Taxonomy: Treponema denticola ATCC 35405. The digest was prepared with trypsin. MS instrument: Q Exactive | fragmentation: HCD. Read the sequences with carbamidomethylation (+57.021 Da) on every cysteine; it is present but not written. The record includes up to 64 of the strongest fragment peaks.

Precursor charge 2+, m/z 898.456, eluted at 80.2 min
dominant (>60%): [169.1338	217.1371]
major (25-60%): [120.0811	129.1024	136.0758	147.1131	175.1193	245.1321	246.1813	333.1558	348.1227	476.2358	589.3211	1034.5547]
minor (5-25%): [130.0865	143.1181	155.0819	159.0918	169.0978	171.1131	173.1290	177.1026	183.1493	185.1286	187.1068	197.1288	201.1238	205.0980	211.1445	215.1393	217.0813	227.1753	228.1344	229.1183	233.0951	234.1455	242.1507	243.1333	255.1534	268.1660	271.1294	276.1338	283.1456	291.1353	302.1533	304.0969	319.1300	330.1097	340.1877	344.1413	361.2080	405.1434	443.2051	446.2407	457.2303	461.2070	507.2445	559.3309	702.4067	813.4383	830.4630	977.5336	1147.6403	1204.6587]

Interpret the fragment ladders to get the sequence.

Taking the precursor at m/z 898.456 with its charge of 2+, we get a neutral mass of 1794.897 Da.

y ladder (C-terminus first), start = water + proton (19.018):
y1 147.1131: +128.0953 = K
y2 246.1813: +99.0682 = V
y3 361.2080: +115.0267 = D
y4 476.2358: +115.0278 = D
y5 589.3211: +113.0853 = L/I
y6 702.4067: +113.0856 = L/I
y7 830.4630: +128.0563 = Q
y8 977.5336: +147.0706 = F
y9 1034.5547: +57.0211 = G
y10 1147.6403: +113.0856 = L/I
y11 1204.6587: +57.0184 = G
What is left from the last y ion to MH+: 591.25 = a gap that this step does not resolve

b fragments, read from the N-terminus, starting with one proton (1.007):
b2 245.1321: +244.1248 = a gap that fits F + P, or L/I + M (order open)
b4 461.2070: +216.0749 = a gap that fits D + T, or E + S (order open)

From b 461.2070, y 1204.6587 and the neutral mass: 131.05 = M

Partial sequence: [gap 244.1248][gap 216.0749]MGLGFQLLDDVK. Any L could be I.

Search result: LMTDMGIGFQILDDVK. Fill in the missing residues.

LM accounts for the 244.1248 gap (calc. 244.125).
TD accounts for the 216.0749 gap (calc. 216.075).
Whole peptide: calculated 1794.890 Da, measured 1794.897.

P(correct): 0.99
Explained peaks: y1 (147.11) | y2 (246.18) | y3 (361.21) | y4 (476.24) | y5 (589.32) | y6 (702.41) | y7 (830.46) | y8 (977.53) | y9 (1034.55) | y10 (1147.64) | y11 (1204.66) | b2 (245.13) | b4 (461.21) | y1-H2O (129.10) | y1-NH3 (130.09) | y7-NH3 (813.44) | a2 (217.14) | internal GIG (228.13) | internal MGI (302.15) | internal DMG (304.10) | internal MTD-H2O (330.11) | internal GFQ (333.16) | internal MTD (348.12) | internal TDMG (405.14) | internal IGFQ (446.24) | internal ILDD (457.23) | immonium F (120.08)